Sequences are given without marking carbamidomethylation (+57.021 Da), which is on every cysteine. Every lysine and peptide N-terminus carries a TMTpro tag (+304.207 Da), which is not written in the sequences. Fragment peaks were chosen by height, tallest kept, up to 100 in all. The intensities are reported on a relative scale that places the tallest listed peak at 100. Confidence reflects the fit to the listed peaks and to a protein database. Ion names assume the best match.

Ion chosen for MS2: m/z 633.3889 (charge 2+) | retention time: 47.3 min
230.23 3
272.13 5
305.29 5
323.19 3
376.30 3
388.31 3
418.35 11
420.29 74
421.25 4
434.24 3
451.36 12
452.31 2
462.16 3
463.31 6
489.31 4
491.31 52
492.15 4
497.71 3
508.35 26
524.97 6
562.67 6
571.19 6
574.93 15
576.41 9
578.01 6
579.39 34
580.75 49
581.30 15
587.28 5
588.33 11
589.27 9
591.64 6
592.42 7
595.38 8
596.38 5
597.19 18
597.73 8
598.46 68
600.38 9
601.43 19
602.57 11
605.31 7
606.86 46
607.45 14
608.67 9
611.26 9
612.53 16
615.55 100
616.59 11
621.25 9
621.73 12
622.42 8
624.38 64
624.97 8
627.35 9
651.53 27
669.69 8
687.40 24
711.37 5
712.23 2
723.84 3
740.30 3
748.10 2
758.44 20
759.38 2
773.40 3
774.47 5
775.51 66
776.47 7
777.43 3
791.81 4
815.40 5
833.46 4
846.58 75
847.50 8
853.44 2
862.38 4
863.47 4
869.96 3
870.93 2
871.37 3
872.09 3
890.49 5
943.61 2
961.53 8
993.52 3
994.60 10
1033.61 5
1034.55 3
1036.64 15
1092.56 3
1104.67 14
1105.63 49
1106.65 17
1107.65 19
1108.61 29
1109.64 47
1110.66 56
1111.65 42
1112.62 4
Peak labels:
- 451.36: y1
- 508.35: y2
- 579.39: y3
- 775.51: y5
- 388.31: y5++
- 846.58: y6
- 420.29: b1
- 491.31: b2
- 588.33: b3
- 687.40: b4
- 758.44: b5
- 815.40: b6
- 463.31: a2
- 624.38: p-H2O++
- 421.25: b1 M+1
- 452.31: y1 M+1
- 492.15: b2 M+1
- 759.38: b5 M+1
- 776.47: y5 M+1
- 847.50: y6 M+1
Peptide matches:
* DAPVAGK: 0.99
Modified residues: only the fixed ones
Formula: C44[13C]14H98N10[15N]4O16
Explained intensity: 33%
Cleavages seen: 6 of 6
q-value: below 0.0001
Observed mass: 1264.763 Da
Order taken from the database: none

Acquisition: Source species: Streptomyces formicae. Conditions of this sample: material: whole-cell biomass; medium: SFM agar; time: 5 days growth. Protease used: trypsin. Instrument: Orbitrap Eclipse, CID. Fragment tolerance: 0.5 m/z.